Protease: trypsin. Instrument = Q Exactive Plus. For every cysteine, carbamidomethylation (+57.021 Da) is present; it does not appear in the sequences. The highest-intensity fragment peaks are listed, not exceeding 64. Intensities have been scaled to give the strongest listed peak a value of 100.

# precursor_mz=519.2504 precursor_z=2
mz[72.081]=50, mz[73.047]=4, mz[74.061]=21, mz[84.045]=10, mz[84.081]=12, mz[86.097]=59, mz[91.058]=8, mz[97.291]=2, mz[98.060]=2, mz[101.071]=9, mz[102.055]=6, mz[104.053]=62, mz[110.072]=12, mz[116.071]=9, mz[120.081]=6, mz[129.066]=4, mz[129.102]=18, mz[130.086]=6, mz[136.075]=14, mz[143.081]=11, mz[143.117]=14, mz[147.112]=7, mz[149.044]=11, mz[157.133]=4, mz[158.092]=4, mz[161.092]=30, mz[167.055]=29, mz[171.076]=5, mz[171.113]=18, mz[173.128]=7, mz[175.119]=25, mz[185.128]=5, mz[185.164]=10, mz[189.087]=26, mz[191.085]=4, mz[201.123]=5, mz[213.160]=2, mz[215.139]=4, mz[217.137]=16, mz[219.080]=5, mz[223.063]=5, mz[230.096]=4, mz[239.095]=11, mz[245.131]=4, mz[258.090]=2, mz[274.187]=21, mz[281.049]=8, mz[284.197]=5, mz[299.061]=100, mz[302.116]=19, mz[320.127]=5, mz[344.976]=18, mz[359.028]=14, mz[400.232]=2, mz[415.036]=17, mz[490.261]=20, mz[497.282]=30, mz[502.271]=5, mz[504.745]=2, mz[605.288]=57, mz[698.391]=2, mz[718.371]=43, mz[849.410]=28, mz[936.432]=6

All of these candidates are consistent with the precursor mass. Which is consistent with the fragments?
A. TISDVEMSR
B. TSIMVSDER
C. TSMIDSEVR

Best fit: C
Matches among the b and y ions: 3 for A, 5 for B and 8 for C.

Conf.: very high, 99%
Fragment matches: 72.08: immonium V, 74.06: a1, 84.05: immonium E-18, 86.10: immonium L/I, 102.06: immonium E, 104.05: immonium M, 158.09: y1-17, 161.09: a2, 171.08: b2-18, 175.12: y1, 189.09: b2, 191.09: int(SM-28), 217.14: int(MI-28), 219.08: int(SM), 245.13: int(MI), 274.19: y2, 302.12: b3-18, 320.13: b3, 490.26: y4, 605.29: y5, 718.37: y6, 849.41: y7